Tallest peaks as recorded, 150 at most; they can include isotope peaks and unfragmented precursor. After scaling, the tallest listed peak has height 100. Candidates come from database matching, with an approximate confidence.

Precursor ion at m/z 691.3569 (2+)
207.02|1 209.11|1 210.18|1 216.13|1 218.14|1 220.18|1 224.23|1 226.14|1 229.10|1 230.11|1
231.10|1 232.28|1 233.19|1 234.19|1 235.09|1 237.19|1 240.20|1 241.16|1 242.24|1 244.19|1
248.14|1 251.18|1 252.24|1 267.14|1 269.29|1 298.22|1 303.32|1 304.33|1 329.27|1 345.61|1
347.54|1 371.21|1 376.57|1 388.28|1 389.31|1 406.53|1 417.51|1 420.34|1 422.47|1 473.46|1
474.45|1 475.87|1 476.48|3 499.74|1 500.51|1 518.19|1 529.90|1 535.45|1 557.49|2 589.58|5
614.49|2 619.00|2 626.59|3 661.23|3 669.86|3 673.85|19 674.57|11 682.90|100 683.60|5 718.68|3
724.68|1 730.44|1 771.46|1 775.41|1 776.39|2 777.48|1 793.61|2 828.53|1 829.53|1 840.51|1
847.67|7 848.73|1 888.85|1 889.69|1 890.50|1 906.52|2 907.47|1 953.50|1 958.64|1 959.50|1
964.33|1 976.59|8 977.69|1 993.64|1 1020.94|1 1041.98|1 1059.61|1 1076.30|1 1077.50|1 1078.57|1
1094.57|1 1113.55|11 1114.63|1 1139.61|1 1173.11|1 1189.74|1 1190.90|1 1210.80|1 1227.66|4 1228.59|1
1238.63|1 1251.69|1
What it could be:
* [Delta:H(2)C(2)]-KNHEEEISTLR (confidence 0.90)
Monoisotopic mass: 1380.6997 Da
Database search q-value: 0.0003
From protein: Keratin, type I cytoskeletal 19 (KRT19, P08727)
Location: 216-226
Species: Homo sapiens
Residues whose order the peaks leave open: H3-E4, S8-R11
Explained peaks: [(476.48, "y4"), (557.49, "y9++"), (589.58, "y5"), (614.49, "y10++"), (718.68, "y6"), (776.39, "b6-NH3"), (777.48, "b6-NH3 isotope"), (847.67, "y7"), (848.73, "y7 isotope"), (1113.55, "y9"), (1114.63, "y9 isotope"), (1227.66, "y10"), (1228.59, "y10 isotope")]

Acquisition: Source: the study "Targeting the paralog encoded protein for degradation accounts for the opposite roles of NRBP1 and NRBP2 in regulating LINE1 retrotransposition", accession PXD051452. Sampled organism(s): Homo sapiens. Conditions of this sample: strain: MCF-7; material: cells; extract: immunoprecipitate, in-gel trypsin digest. Proteins were proteolysed with trypsin. Expect fragment mass errors of up to 0.5 m/z.